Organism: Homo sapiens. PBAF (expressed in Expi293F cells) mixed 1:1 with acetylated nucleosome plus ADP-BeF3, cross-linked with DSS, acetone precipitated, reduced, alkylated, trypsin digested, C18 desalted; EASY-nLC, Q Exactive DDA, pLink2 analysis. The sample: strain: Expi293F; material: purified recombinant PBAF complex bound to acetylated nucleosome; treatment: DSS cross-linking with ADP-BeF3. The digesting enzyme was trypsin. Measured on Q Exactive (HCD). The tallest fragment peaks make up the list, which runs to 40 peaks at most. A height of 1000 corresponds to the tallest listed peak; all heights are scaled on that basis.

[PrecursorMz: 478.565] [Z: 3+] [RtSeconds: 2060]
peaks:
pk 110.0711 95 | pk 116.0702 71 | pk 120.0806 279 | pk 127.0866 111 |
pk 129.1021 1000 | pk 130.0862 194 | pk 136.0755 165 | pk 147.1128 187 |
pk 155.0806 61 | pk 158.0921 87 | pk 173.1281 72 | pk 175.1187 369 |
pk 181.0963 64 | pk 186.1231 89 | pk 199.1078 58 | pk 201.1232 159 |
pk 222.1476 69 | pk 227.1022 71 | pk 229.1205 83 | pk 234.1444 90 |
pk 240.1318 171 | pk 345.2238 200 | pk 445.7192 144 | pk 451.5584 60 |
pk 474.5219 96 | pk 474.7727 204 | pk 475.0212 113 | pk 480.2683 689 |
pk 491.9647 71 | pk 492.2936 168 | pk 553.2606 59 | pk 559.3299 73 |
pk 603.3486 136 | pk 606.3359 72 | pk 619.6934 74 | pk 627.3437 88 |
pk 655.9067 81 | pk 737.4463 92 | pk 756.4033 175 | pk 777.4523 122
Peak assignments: 175.1187 (y1), 345.2238 (y3), 492.2936 (y4), 606.3359 (y5), 240.1318 (b2), 553.2606 (b5), 158.0921 (y1-NH3), 120.0806 (imm F)
Top candidate: (-18.01)-EKPTDM(+15.99)QNFGLR, 0.65; else something unlisted, 0.35
Precursor neutral mass: 1432.673 Da